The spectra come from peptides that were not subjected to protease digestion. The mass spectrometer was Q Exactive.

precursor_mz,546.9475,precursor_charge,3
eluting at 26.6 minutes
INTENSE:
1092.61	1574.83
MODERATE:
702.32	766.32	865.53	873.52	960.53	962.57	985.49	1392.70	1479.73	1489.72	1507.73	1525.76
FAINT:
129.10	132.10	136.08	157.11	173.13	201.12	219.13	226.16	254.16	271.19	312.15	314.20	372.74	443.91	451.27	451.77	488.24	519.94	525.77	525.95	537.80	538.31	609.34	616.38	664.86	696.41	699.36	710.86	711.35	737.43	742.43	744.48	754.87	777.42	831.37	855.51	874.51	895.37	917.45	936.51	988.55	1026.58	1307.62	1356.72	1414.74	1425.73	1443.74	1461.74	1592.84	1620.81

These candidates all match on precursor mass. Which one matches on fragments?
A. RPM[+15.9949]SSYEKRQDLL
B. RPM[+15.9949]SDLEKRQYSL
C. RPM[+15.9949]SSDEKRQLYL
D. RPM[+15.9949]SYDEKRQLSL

Chosen: D (RPM[+15.9949]SYDEKRQLSL). Matched b and y ions by option: 4 for A, 6 for B, 4 for C and 14 for D.

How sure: firm
Matched peaks:
132.10	y1
136.08	immonium Y
201.12	y2-H2O
219.13	y2
254.16	b2
314.20	y3-H2O
372.74	y6++
488.24	b4
616.38	y5
702.32	b6-CH4SO
710.86	b11++
744.48	y6
766.32	b6
855.51	y7-H2O
873.52	y7
895.37	b7
988.55	y8
1307.62	b10
1443.74	b12-CH4SO
1479.73	a12
1489.72	b12-H2O
1507.73	b12